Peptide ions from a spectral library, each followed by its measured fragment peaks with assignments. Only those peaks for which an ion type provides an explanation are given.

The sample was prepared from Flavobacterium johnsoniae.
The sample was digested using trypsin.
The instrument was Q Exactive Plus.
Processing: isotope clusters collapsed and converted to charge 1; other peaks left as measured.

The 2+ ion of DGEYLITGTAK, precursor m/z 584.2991
84.045 [21][immonium E-H2O] 84.081 [49][immonium K-NH3] 86.097 [99][immonium L/I] 102.055 [67][immonium E]
129.102 [50][y1-H2O] 130.086 [16][y1-NH3] 136.075 [79][immonium Y] 145.061 [9][a2]
147.113 [37][y1] 173.056 [42][b2] 187.071 [14][int(GE)] 201.123 [82][y2-NH3]
215.138 [6][int(IT)] 218.149 [22][y2] 249.159 [7][int(YL-CO)] 274.101 [16][a3]
277.153 [12][int(YL)] 284.087 [12][b3-H2O] 302.097 [85][b3] 376.219 [30][y4]
465.161 [16][b4] 477.264 [61][y5] 590.350 [100][y6] 703.435 [83][y7]
866.494 [89][y8]
ID confidence: high

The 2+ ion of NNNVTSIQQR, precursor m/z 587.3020
87.056 [10][a1] 175.119 [7][y1] 212.066 [16][b2-NH3] 229.092 [31][b2]
303.178 [4][y2] 326.107 [11][b3-NH3] 343.136 [26][b3] 431.236 [5][y3]
544.317 [10][y4] 631.348 [32][y5] 732.397 [100][y6] 831.465 [32][y7]
945.502 [28][y8]
ID confidence: high

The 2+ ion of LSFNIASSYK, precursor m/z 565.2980
84.081 [6][immonium K-NH3] 86.097 [100][immonium L/I] 87.055 [2][immonium N] 120.081 [60][immonium F]
129.102 [10][y1-H2O] 130.086 [5][y1-NH3] 136.075 [13][immonium Y] 147.112 [11][y1]
157.133 [2][int(IA-CO)] 173.128 [31][a2] 183.112 [5][b2-H2O] 185.128 [3][int(IA)]
200.138 [4][int(NI-CO)] 201.123 [19][b2] 207.112 [7][int(SF-CO)] 217.098 [2][int(SF-H2O)]
228.132 [2][int(NI)] 235.106 [2][int(SF)] 262.118 [13][int(FN)] 310.175 [8][y2]
330.179 [9][b3-H2O] 349.150 [6][int(SFN)] 375.201 [2][int(FNI)] 397.207 [10][y3]
462.234 [5][b4] 484.240 [20][y4] 555.277 [44][y5] 668.356 [22][y6]
782.400 [30][y7] 912.447 [3][y8-NH3] 929.470 [30][y8] 1016.503 [34][y9]
ID confidence: high